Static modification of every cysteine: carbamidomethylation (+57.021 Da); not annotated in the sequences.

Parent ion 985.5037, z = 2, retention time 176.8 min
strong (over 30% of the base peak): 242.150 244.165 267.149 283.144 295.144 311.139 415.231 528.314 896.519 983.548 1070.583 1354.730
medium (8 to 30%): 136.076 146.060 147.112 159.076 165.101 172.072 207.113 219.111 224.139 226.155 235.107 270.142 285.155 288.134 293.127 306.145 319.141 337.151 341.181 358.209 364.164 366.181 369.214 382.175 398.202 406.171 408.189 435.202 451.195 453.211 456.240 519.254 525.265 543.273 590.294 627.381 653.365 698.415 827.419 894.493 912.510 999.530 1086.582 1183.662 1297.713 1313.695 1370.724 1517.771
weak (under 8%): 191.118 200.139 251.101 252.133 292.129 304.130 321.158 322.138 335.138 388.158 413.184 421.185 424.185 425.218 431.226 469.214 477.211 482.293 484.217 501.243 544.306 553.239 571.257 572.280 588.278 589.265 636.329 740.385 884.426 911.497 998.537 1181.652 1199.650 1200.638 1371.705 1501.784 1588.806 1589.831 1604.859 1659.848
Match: unassigned

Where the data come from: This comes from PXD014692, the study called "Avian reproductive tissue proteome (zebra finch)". Material from Taeniopygia guttata was analysed. Recorded for this sample: run type: fraction series; extract: RIPA buffer protein extract, SDS-PAGE in-gel tryptic digest. The proteins had been digested by trypsin. Instrument: Q Exactive, HCD.